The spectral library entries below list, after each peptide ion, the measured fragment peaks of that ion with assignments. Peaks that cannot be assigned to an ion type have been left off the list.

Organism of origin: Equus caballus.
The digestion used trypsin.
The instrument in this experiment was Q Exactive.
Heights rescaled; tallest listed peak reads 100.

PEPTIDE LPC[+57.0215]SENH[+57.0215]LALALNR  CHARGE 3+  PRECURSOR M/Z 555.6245
102.06:5.1 immonium E
110.07:10.7 immonium H
112.09:7.5 immonium R-NH3
133.04:18.3 immonium C(cam)
157.13:3.6 int. LA-CO
158.09:9.2 y1-NH3
175.12:46.0 y1
183.15:15.0 a2
185.13:6.3 int. LA
211.14:6.6 b2
220.08:4.1 int. C[+57.0215]S-CO
228.13:3.1 int. LN
230.10:28.4 int. PC[+57.0215]-CO
248.07:3.3 int. C[+57.0215]S
258.09:19.5 int. PC[+57.0215]
272.14:14.4 y2-NH3
289.16:9.8 y2
309.13:4.9 int. NH[+57.0215]
385.22:4.1 y3-NH3
402.25:13.1 y3
448.19:5.5 b7 2+
456.26:2.9 y4-NH3
473.28:26.5 y4
482.79:5.0 y8 2+
517.93:26.0 y13 3+
525.21:6.1 int. SENH[+57.0215]
531.30:4.9 y9-NH3 2+
539.81:29.0 y9 2+
586.37:23.1 y5
595.33:13.0 y10-H2O 2+
604.33:7.1 y10 2+
638.84:7.3 y11-H2O 2+
639.34:8.5 y11-NH3 2+
647.85:64.4 y11 2+
657.40:29.8 y6
718.86:17.4 y12-H2O 2+
719.35:37.0 y12-NH3 2+
727.86:100.0 y12 2+
767.88:4.6 y13-NH3 2+
768.38:5.7 y13-NH3 2+ 13C
770.49:13.3 y7
776.39:31.0 y13 2+
782.29:4.6 int. PC[+57.0215]SENH[+57.0215]
964.57:4.9 y8
1078.61:6.7 y9
1294.69:4.0 y11
Confidence: 0.90